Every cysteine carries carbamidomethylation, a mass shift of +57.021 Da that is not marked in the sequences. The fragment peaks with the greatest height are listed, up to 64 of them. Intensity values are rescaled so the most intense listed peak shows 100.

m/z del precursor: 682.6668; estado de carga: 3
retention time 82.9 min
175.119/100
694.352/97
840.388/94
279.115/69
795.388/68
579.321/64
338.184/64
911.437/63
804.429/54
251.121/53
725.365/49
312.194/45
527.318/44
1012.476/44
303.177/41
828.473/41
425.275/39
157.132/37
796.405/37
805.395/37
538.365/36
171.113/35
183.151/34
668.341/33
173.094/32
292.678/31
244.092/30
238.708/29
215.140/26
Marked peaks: 244.092 ADG internal, 527.318 b5, 668.341 y5, 725.365 y6, 804.429 b7, 840.388 y7, 911.437 y8, 1012.476 y9
Proposed sequence: KLGIDYNETTADGCFTLK [0.90]
Modified residues: only the fixed ones
Molecular formula: C89H140N22O31S
Calculated mass: 2044.9776 Da
Precursor mass error: +0.5 ppm
Matched intensity: 29%
Backbone bonds with an ion: 7 of 17
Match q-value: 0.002
Protein match: NADH dehydrogenase chain E (nuoE, Q1LPV9)
Protein positions: 104-121
Neutral mass: 2044.979 Da
Stretches of unproven order: K1-D5, Y6-N7, E8-T9, C14-K18

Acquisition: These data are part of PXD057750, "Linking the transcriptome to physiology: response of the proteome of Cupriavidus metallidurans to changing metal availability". The sample was taken from Cupriavidus metallidurans CH34. Recorded for this sample: medium: Tris-buffered mineral salt medium with sodium gluconate. The digestion used trypsin. Instrument: Orbitrap Exploris 480, HCD.